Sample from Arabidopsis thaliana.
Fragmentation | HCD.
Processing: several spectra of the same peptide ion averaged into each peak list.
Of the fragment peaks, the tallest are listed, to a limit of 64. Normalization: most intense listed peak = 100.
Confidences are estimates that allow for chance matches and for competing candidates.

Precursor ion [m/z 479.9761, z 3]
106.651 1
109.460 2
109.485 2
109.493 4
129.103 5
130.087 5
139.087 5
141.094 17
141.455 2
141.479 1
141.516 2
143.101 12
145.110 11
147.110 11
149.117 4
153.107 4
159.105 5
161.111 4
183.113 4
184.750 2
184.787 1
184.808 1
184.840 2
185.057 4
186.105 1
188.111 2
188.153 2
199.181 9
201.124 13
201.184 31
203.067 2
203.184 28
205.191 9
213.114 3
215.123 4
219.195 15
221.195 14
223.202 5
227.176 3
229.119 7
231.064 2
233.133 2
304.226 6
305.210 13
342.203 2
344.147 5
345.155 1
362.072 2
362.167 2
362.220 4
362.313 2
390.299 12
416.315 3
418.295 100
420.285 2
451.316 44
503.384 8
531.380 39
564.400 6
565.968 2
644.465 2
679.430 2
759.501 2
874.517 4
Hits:
1. [+304.2054]-LLLDDLK[+304.2054]: leaning, 65%
2. [+304.2054]-LLIDDLK[+304.2054]: doubtful, 35%
These differ only by I and L, which have the same mass.
Peak identities for the leading candidate: internal LL-CO = 199.181; internal LD-CO = 201.124; internal DD-CO = 203.067; internal LL = 227.176; internal LD = 229.119; internal DD = 231.064; cleaved tag = 305.210; internal LLD = 342.203; internal LDD = 344.147; internal LDD+i = 345.155; a1 = 390.299; b1 = 418.295; y1 = 451.316; a2 = 503.384; b2 = 531.380; y2 = 564.400; b3 = 644.465; y3 = 679.430; b4 = 759.501; b5 = 874.517